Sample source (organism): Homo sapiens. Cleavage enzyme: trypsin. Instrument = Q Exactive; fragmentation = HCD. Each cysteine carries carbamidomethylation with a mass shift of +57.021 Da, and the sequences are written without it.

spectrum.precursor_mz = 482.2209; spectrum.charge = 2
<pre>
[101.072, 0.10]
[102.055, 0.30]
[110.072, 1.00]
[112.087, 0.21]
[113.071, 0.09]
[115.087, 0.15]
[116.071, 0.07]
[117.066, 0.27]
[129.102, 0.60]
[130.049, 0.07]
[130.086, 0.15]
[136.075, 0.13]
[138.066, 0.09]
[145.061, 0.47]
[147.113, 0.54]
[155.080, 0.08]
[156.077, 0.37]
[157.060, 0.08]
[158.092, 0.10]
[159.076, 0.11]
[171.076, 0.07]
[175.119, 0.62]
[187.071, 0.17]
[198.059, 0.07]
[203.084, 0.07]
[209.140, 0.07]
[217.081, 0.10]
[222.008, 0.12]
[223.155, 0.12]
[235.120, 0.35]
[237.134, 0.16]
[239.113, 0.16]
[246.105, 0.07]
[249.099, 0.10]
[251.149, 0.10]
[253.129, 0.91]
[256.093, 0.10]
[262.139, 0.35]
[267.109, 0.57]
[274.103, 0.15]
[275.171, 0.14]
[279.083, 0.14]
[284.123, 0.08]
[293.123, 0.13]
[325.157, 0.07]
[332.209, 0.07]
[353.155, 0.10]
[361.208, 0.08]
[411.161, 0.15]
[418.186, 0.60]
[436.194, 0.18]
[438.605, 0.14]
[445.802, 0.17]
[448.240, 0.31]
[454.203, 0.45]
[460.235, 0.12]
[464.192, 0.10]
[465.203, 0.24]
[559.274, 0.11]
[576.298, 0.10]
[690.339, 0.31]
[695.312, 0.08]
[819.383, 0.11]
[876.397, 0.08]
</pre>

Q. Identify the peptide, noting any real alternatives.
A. SGENQSVDK, probability 0.99

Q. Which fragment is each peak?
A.
- 101.072: immonium Q
- 102.055: immonium E
- 117.066: a2
- 129.102: y1-H2O
- 130.086: y1-NH3
- 145.061: b2
- 147.113: y1
- 246.105: a3
- 256.093: b3-H2O
- 262.139: y2
- 274.103: b3
- 361.208: y3
- 448.240: y4
- 559.274: y5-NH3
- 576.298: y5
- 690.339: y6
- 819.383: y7
- 876.397: y8

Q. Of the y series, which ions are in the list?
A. y1, y2, y3, y4, y5, y6, y7 and y8.

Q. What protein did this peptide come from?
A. FMR1-interacting protein NUFIP2 (NUFIP2, Q7Z417), residues 172 to 180.

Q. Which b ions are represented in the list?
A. b2 and b3.